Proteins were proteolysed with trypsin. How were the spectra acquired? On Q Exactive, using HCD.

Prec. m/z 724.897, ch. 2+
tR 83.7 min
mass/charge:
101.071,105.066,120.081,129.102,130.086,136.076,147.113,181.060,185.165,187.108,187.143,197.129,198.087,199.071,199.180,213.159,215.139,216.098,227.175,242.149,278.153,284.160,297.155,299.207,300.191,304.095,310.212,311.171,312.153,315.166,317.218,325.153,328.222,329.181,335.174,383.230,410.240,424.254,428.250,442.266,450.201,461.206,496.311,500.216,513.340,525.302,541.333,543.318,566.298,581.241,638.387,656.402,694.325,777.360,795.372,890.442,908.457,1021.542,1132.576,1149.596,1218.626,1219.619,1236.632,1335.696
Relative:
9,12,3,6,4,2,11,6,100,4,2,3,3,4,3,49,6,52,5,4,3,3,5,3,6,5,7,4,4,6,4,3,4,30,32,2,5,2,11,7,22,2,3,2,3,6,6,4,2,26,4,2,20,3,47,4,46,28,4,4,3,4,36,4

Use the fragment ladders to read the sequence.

The precursor at m/z 724.897, charge 2+, has a neutral mass of 1447.779 Da.

Here is the y series, read from the C-terminus and starting from water plus a proton (19.018):
y1 147.113: +128.095 = K
y2 278.153: +131.040 = M
y3 335.174: +57.021 = G
y4 450.201: +115.027 = D
y5 581.241: +131.040 = M
y6 694.325: +113.084 = L/I
y7 795.372: +101.047 = T
y8 908.457: +113.085 = L/I
y9 1021.542: +113.085 = L/I
y10 1149.596: +128.054 = Q
y11 1236.632: +87.036 = S
y12 1335.696: +99.064 = V
Spacing between the final y ion and MH+: 113.09 = L/I

With a proton (1.007) as the starting point, the b ladder from the N-terminus reads:
b2 213.159: +212.152 = a gap that fits L/I + V (order open)
b3 300.191: +87.032 = S
b4 428.250: +128.059 = Q
b5 541.333: +113.083 = L/I

The matching peptide is IVSQLLTLMDGMK; 1447.778 Da is its calculated mass. The ladders do not distinguish L from I.

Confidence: high
Fragment assignments: 147.113 (y1+), 278.153 (y2+), 335.174 (y3+), 450.201 (y4+), 581.241 (y5+), 694.325 (y6+), 795.372 (y7+), 908.457 (y8+), 1021.542 (y9+), 1149.596 (y10+), 1236.632 (y11+), 1335.696 (y12+), 213.159 (b2+), 300.191 (b3+), 428.250 (b4+), 541.333 (b5+), 129.102 (y1-H2O+), 130.086 (y1-NH3+), 777.360 (y7-H2O+), 890.442 (y8-H2O+), 1132.576 (y10-NH3+), 566.298 (y10-H2O++), 1218.626 (y11-H2O+), 410.240 (b4-H2O+), 185.165 (a2+), 513.340 (a5+), 187.108 (int. VS), 187.143 (int. LT-CO), 197.129 (int. LT-H2O), 198.087 (int. SQ-H2O), 199.180 (int. LL-CO), 215.139 (int. LT), 216.098 (int. SQ), 227.175 (int. LL), 242.149 (int. QL), 297.155 (int. VSQ-H2O), 304.095 (int. MDG), 310.212 (int. LLT-H2O), 311.171 (int. SQL-H2O), 315.166 (int. VSQ), 328.222 (int. LLT), 329.181 (int. SQL), 442.266 (int. SQLL), 461.206 (int. TLMD), 101.071 (Q immonium), 1219.619 (y11-H2O+ isotope)